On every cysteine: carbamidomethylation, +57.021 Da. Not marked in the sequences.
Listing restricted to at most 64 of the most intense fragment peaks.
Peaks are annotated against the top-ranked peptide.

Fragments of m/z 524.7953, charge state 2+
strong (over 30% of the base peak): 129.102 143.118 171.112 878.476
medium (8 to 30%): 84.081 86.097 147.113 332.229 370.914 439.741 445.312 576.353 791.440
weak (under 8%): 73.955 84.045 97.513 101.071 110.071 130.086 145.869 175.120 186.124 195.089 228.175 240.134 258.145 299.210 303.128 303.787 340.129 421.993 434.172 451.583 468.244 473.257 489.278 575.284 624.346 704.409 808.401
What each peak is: {"y1": 147.11, "y3": 332.23, "y4": 445.31, "y5": 576.35, "y6": 704.41, "y7": 791.44, "y8": 878.48, "y8++": 439.74, "y9++": 489.28, "b2": 171.11, "b3": 258.15, "y1-H2O": 129.10, "y1-NH3": 130.09, "b3-H2O": 240.13, "a2": 143.12, "internal-GK": 186.12, "internal-SSQ": 303.13, "internal-SSQM": 434.17, "Q-NH3 immonium": 84.05, "K-NH3 immonium": 84.08, "L/I immonium": 86.10, "Q immonium": 101.07}
Sequence: AVSSQMIGKK - 99%
Elemental formula: C44H81N13O14S; Precursor error: +1.3 ppm; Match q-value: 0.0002; From protein: Succinate--CoA ligase [ADP-forming] subunit beta, mitochondrial (SUCLA2, Q9P2R7); Location: 130-139; Measured neutral mass: 1047.576 Da

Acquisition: Organisms in this study: Homo sapiens and Mus musculus. Digested with trypsin. The measurements were made on Q Exactive.